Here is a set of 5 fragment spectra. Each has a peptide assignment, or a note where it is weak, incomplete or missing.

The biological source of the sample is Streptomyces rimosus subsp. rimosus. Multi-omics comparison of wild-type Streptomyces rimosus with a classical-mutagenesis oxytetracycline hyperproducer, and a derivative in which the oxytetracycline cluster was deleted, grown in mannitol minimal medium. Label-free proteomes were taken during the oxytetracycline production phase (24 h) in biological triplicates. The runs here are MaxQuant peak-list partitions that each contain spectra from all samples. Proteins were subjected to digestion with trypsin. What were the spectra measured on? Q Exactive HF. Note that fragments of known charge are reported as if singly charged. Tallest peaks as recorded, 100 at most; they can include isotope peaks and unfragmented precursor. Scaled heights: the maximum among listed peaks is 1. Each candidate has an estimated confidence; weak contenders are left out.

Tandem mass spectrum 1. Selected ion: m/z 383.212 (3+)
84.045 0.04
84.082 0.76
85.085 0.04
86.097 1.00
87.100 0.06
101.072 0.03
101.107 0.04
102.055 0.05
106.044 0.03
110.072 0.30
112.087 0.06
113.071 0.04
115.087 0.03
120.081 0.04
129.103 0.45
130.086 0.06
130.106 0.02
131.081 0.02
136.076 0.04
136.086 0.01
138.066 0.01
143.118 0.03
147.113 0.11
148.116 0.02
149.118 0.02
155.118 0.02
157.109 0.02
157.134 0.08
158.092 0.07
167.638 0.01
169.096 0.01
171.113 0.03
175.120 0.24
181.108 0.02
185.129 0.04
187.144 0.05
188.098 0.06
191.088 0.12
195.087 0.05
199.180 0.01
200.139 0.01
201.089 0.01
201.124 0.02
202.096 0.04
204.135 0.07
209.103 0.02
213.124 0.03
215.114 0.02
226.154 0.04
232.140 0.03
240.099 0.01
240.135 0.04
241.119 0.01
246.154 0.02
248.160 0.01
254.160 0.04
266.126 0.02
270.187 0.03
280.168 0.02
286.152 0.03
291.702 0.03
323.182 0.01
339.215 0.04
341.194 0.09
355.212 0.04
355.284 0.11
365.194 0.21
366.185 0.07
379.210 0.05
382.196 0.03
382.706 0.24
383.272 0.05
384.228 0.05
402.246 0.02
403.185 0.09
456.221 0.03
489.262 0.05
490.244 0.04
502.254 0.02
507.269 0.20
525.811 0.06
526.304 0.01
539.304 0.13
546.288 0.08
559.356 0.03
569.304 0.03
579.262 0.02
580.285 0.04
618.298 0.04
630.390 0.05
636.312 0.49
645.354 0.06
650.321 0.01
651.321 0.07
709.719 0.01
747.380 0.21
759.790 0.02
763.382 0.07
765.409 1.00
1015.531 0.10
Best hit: IGTIGHIDHGK
Match confidence: 90%
Formula: C50H82N16O15; From protein: Elongation factor Tu (tuf2, A0ABY3Z539); Location: 15-25; Stretches of unproven order: I1-G2, T3-I4, G5-H6
Fragment annotation:
m/z 86.097: imm(L/I)
m/z 84.082: imm(K-NH3)
m/z 129.103: y1-H2O
m/z 110.072: imm(H)
m/z 147.113: y1
m/z 341.194: y3
m/z 204.135: y2
m/z 763.382: y7
m/z 87.100: imm(L/I) iso1
m/z 130.086: y1-NH3
m/z 489.262: y9 2+
m/z 101.107: imm(K)
m/z 85.085: imm(K-NH3) iso1
m/z 569.304: y5
m/z 171.113: b2
m/z 143.118: a2
m/z 456.221: y4
m/z 148.116: y1 iso1
m/z 130.106: y1-H2O iso1
m/z 323.182: y3-H2O

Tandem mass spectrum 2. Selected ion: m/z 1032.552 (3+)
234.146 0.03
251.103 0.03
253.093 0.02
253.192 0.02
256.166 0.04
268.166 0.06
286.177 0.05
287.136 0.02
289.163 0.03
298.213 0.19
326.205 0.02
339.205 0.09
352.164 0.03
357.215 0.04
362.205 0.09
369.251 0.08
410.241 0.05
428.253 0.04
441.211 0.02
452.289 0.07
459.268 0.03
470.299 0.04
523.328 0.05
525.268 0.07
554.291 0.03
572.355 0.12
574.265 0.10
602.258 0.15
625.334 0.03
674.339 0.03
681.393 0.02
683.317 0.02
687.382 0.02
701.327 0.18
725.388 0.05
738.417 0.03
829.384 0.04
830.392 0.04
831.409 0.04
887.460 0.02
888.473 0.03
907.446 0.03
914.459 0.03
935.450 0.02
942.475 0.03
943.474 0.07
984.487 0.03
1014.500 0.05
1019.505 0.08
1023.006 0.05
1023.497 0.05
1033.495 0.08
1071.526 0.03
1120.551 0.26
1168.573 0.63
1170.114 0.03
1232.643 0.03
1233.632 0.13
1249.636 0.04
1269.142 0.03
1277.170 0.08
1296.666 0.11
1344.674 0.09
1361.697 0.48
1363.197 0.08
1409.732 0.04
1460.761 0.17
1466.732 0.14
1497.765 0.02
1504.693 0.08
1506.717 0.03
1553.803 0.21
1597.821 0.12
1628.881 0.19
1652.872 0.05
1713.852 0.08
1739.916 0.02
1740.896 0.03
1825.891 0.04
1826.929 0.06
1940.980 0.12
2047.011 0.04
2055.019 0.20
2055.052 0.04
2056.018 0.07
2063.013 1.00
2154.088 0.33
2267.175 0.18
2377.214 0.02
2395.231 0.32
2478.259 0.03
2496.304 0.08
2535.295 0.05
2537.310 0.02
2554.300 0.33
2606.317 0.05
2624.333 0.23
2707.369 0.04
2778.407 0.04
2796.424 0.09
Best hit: AILATAGTGAIVNNSSVGSLKPSAGMSLYGASK via the M+2 peak
Match confidence: 99%
Formula: C133H225N37O45S; From protein: Levodione reductase (lvr1, A0ABY3YVI5); Location: 178-210; Stretches of unproven order: A1-L3, A6-G7, G9-A10, G18-L20, A24-M26, S27-L28, G30-A31, S32-K33
Fragment annotation:
m/z 1168.573: y12
m/z 2154.088: y22
m/z 2395.231: y25
m/z 2624.333: y28
m/z 1553.803: y16
m/z 2055.019: y21
m/z 298.213: b3
m/z 2267.175: y23
m/z 1940.980: y20
m/z 1296.666: y13
m/z 2796.424: y30
m/z 362.205: y4
m/z 1019.505: y21-NH3 2+
m/z 2496.304: y26
m/z 1363.197: y29 2+
m/z 369.251: b4
m/z 525.268: y5
m/z 2056.018: y21 iso1
m/z 452.289: b5-H2O
m/z 1826.929: y19
m/z 268.166: LAT-H2O internal
m/z 523.328: b6-H2O
m/z 2606.317: y28-H2O
m/z 725.388: y7
m/z 1652.872: y17
m/z 286.177: LAT internal
m/z 2535.295: y27-H2O
m/z 2707.369: y29-H2O
m/z 2778.407: y30-H2O
m/z 357.215: LATA internal
m/z 470.299: b5
m/z 2478.259: y26-H2O
m/z 234.146: y2
m/z 1071.526: y11
m/z 984.487: y10
m/z 738.417: b9-H2O
m/z 2377.214: y25-H2O
m/z 1739.916: y18
m/z 681.393: b8-H2O
m/z 287.136: AGTG internal

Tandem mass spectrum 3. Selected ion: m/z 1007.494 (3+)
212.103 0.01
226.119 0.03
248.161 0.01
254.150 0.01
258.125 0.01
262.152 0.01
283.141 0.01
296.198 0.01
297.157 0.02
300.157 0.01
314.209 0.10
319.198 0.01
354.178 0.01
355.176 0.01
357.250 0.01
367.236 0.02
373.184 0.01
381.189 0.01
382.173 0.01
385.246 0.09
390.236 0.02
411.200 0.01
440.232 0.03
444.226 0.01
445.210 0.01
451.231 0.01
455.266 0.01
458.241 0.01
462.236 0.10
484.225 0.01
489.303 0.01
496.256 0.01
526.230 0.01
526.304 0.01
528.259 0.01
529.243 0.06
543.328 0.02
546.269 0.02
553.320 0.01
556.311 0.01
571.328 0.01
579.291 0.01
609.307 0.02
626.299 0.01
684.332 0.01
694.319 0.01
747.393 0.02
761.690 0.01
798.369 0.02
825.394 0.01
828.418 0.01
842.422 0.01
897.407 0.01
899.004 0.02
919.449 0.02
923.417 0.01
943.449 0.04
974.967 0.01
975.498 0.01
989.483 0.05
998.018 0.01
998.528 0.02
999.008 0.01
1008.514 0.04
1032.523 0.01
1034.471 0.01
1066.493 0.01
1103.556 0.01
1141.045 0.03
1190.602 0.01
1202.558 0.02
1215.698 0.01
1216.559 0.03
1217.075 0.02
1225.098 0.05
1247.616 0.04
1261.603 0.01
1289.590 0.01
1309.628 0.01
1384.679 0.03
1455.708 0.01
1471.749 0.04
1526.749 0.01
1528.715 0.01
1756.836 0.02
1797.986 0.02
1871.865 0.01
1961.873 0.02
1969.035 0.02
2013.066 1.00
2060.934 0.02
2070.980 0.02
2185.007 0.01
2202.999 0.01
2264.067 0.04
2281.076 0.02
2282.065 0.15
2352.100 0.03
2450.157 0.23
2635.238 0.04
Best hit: SIIAWPAPNAQNTEAAHGSALGDEEVAATK via the M+1 peak
Match confidence: 70%
Alternatives: SIIAWPAPNAQN[Deamidated]TEAAHGSALGDEEVAATK - 15%
From protein: Transketolase (tkt, A0ABY3Z9W4); Location: 264-293
Fragment annotation under the best match:
m/z 2282.065: y23 iso1
m/z 314.209: b3
m/z 385.246: b4
m/z 1225.098: y25 2+
m/z 2635.238: y26
m/z 2264.067: y23-NH3
m/z 1247.616: y13
m/z 1216.559: y25-NH3 2+
m/z 1384.679: y14
m/z 1141.045: y23 2+
m/z 2352.100: y24
m/z 919.449: y9
m/z 390.236: y4
m/z 367.236: b4-H2O
m/z 2281.076: y23
m/z 1756.836: y18
m/z 747.393: y7
m/z 543.328: a5
m/z 579.291: PAPNAQ internal
m/z 1455.708: y15
m/z 1103.556: y11
m/z 300.157: EVA internal
m/z 1526.749: y16
m/z 571.328: b5
m/z 319.198: y3
m/z 248.161: y2
m/z 296.198: b3-H2O
m/z 489.303: y5
m/z 355.176: AWP internal
m/z 451.231: PAPNA internal
m/z 283.141: APN internal
m/z 354.178: APNA internal
m/z 357.250: a4
m/z 553.320: b5-H2O
m/z 1190.602: y12
m/z 411.200: PNAQ internal
m/z 1032.523: y10
m/z 1309.628: y26-NH3 2+
m/z 684.332: y14-NH3 2+

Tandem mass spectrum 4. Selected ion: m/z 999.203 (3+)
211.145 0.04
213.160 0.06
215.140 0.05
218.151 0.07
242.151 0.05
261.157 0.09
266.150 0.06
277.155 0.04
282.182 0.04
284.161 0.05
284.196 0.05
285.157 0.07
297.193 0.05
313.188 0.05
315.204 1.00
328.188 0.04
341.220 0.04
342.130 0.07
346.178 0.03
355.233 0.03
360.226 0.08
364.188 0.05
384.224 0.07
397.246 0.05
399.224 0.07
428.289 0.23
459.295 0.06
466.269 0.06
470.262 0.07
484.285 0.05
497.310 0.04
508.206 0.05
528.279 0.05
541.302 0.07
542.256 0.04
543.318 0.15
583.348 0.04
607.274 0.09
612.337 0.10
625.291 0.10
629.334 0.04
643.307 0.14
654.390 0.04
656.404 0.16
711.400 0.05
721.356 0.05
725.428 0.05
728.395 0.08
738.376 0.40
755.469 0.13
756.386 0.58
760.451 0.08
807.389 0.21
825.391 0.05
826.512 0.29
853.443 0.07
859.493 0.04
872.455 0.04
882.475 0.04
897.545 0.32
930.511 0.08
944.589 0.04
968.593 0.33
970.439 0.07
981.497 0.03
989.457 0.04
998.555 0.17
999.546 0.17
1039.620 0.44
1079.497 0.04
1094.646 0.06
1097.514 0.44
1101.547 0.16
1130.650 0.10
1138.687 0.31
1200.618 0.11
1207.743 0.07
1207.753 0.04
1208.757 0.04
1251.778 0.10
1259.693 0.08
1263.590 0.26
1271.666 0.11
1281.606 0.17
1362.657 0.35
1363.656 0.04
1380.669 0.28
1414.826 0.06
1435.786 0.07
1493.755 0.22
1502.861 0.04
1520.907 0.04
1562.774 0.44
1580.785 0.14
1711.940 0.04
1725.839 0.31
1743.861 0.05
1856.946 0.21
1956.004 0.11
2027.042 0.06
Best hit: TLAGGQDLPDEPSVLSYLVAAAAVLDIPAK via the M+1 peak
Match confidence: 99%
Formula: C135H220N32O44; From protein: ATP-dependent protease La (LON) domain protein (SRIMR7_30765, A0ABY3Z8D6); Location: 195-224; Stretches of unproven order: T1-L2, A3-Q6, D10-E11, P12-S13, A29-K30
Fragment annotation:
m/z 315.204: y3
m/z 756.386: b8
m/z 1562.774: b16-H2O
m/z 1097.514: b11
m/z 1039.620: y11
m/z 738.376: b8-H2O
m/z 1362.657: b14-H2O
m/z 897.545: y9
m/z 1138.687: y12
m/z 1725.839: b17-H2O
m/z 826.512: y8
m/z 1380.669: b14
m/z 1263.590: b13-H2O
m/z 428.289: y4
m/z 1493.755: b15
m/z 1856.946: b18
m/z 1281.606: b13
m/z 656.404: y6
m/z 543.318: y5
m/z 1580.785: b16
m/z 643.307: b7
m/z 755.469: y7
m/z 1956.004: b19
m/z 1251.778: y13
m/z 625.291: b7-H2O
m/z 728.395: a8
m/z 285.157: AAAA internal
m/z 399.224: AVLD internal
m/z 853.443: b9
m/z 218.151: y2
m/z 342.130: PDE internal
m/z 2027.042: b20
m/z 1414.826: y14
m/z 213.160: VL internal
m/z 266.150: PSV-H2O internal
m/z 528.279: b6
m/z 215.140: b2
m/z 242.151: LAG internal
m/z 284.196: LVA internal
m/z 313.188: VAAA internal
m/z 397.246: PSVL internal
m/z 364.188: LSY internal
m/z 284.161: PSV internal
m/z 1743.861: b17
m/z 297.193: y3-H2O
m/z 282.182: IPA internal
m/z 328.188: VLD internal
m/z 1079.497: b11-H2O
m/z 1363.656: b14-H2O iso1
m/z 277.155: YL internal
m/z 211.145: LP internal
m/z 355.233: LVAA internal
m/z 346.178: LSY-H2O internal

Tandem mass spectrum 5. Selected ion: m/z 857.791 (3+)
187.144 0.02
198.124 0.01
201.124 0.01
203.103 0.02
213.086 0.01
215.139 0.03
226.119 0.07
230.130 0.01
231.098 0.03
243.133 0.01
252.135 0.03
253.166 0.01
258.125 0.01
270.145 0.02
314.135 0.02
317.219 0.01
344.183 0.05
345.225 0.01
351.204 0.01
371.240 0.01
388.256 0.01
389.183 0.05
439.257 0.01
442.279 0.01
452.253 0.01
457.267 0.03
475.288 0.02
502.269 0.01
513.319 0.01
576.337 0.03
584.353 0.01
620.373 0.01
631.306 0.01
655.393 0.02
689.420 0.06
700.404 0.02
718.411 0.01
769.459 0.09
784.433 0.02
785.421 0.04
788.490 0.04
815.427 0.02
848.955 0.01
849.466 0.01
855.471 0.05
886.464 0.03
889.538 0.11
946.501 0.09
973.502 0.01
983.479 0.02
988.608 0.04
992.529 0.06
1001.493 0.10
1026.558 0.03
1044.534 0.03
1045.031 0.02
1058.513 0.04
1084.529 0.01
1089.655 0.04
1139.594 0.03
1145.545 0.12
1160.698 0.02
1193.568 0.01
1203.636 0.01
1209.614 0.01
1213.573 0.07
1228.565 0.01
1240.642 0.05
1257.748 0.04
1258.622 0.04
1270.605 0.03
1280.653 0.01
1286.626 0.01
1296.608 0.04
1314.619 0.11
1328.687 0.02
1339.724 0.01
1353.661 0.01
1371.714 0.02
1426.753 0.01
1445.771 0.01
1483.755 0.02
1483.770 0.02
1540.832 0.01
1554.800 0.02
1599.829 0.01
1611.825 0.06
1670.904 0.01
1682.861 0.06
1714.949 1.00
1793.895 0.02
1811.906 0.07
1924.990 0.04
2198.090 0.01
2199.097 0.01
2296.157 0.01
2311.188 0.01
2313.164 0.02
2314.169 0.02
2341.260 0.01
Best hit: TELSLRN[Deamidated]GEPDTPATVTVITSAGIK
Match confidence: 98%
Formula: C110H187N29O41; From protein: Cupin domain protein (SRIMR7_40195, A0ABY3ZIZ9); Location: 86-110; Stretches of unproven order: T1-E2, S4-R6, G8-E9, P10-D11, G23-K25
Fragment annotation:
m/z 1314.619: b12
m/z 889.538: y9
m/z 1001.493: b9
m/z 1213.573: b11
m/z 689.420: y7
m/z 344.183: b3
m/z 788.490: y8
m/z 1089.655: y11
m/z 1296.608: b12-H2O
m/z 988.608: y10
m/z 1257.748: y13
m/z 252.135: TPA-H2O internal
m/z 576.337: y6
m/z 231.098: b2
m/z 815.427: b7
m/z 270.145: TPA internal
m/z 1160.698: y12
m/z 203.103: a2
m/z 983.479: b9-H2O
m/z 475.288: y5
m/z 314.135: PDT internal
m/z 700.404: b6
m/z 1286.626: a12
m/z 213.086: b2-H2O
m/z 317.219: y3
m/z 388.256: y4
m/z 2341.260: y23
m/z 620.373: y13-H2O 2+
m/z 973.502: a9